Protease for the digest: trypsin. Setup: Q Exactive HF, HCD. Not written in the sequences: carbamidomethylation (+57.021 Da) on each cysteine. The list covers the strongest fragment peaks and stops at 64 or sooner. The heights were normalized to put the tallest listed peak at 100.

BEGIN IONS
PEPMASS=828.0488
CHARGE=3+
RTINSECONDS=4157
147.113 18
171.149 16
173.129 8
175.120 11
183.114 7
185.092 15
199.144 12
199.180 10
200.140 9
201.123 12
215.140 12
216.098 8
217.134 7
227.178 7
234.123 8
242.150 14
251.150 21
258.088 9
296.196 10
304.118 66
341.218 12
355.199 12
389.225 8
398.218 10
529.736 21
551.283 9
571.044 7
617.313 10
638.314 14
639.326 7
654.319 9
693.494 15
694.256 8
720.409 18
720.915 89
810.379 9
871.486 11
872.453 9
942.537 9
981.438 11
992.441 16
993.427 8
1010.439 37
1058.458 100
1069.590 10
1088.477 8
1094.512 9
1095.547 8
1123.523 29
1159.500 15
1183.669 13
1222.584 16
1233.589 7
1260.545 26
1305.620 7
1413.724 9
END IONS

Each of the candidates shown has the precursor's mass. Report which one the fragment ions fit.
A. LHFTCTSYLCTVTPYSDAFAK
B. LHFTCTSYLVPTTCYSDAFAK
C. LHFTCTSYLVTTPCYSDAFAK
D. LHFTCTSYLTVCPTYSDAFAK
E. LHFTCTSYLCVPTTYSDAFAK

Select C (LHFTCTSYLVTTPCYSDAFAK). The matched b and y ions number 9 for A, 11 for B, 14 for C, 10 for D and 9 for E.

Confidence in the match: 0.99
Assignments: y1 147.113; y3^2+ 183.114; y2-H2O 200.140; y2-NH3 201.123; b2 251.150; b3 398.218; y9^2+ 529.736; y5 551.283; y6 638.314; y17^2+ 992.441; b8 1010.439; y9 1058.458; b9 1123.523; y10 1159.500; b10 1222.584; y11 1260.545; b11-H2O 1305.620